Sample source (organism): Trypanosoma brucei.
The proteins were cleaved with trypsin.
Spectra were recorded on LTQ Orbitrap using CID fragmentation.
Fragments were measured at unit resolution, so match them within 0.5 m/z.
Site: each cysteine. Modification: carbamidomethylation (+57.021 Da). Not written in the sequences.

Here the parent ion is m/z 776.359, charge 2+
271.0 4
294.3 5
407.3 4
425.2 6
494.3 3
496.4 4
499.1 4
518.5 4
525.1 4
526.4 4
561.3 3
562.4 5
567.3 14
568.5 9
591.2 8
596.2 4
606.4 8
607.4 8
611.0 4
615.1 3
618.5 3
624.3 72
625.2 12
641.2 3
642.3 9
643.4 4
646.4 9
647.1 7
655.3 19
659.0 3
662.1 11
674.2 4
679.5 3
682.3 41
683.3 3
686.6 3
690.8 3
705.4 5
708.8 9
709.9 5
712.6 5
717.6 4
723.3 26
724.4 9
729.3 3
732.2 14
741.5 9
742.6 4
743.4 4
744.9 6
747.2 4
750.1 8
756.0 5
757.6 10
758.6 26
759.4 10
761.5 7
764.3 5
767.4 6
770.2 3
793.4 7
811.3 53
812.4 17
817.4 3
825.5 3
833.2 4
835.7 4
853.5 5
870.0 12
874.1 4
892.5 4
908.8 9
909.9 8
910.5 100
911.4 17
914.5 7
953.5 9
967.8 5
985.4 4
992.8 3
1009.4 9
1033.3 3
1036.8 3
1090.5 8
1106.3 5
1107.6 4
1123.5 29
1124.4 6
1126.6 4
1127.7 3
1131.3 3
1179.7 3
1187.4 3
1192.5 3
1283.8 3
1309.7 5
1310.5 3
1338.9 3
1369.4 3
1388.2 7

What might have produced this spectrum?
ELGENVVEDCLM[+15.9949]K (very high, 99%)

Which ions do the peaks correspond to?
| m/z | ion |
|---|---|
| 910.5 | y7 |
| 624.3 | b6-H2O |
| 811.3 | y6 |
| 682.3 | y5 |
| 1123.5 | y9 |
| 655.3 | y11^2 |
| 812.4 | y6 iso1 |
| 911.4 | y7 iso1 |
| 567.3 | y4 |
| 646.4 | y11-H2O^2 |
| 642.3 | b6 |
| 1009.4 | y8 |
| 741.5 | b7 |
| 793.4 | y6-H2O |
| 1124.4 | y9 iso1 |
| 853.5 | b8-NH3 |
| 294.3 | y2 |
| 407.3 | y3 |
| 742.6 | b7 iso1 |
| 985.4 | b9 |
| 892.5 | y7-H2O |
| 643.4 | b6 iso1 |
| 683.3 | y5 iso1 |